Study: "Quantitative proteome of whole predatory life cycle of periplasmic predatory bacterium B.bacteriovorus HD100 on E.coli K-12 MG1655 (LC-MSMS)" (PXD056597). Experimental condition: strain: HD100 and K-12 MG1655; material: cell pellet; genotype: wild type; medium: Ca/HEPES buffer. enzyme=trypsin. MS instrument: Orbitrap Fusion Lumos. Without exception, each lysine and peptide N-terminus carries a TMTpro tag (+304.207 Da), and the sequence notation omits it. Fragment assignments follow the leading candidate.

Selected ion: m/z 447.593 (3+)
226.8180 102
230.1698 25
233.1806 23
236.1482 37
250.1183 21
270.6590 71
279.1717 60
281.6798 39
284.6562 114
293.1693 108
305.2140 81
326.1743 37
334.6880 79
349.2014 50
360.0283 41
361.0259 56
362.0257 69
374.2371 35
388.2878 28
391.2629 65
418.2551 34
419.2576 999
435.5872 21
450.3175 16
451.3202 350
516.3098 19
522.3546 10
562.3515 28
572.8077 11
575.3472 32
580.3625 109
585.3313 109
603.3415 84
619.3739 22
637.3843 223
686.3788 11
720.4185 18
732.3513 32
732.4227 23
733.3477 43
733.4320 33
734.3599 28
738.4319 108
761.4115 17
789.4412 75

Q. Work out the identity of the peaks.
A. y2-H2O++ at 281.6798 | tag ion at 305.2140 | a1 at 391.2629 | b1 at 419.2576 | y1 at 451.3202 | b2 at 516.3098 | y2-H2O at 562.3515 | a3 at 575.3472 | y2 at 580.3625 | b3-H2O at 585.3313 | b3 at 603.3415 | y3-H2O at 619.3739 | y3 at 637.3843 | b4-H2O at 686.3788 | y4-H2O at 720.4185 | y4 at 738.4319 | b5 at 761.4115

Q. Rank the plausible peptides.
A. NPSTGEK
Posterior probability: 0.99
Could also be: none

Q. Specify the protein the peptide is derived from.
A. Pyruvate, phosphate dikinase (ppdK, Q6MNT6), residues 279 to 285.

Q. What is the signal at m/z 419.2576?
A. m/z: 419.2576 | Ion: b1 | Description: the first residue (N), charge 1+

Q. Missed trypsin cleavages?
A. No missed cleavages.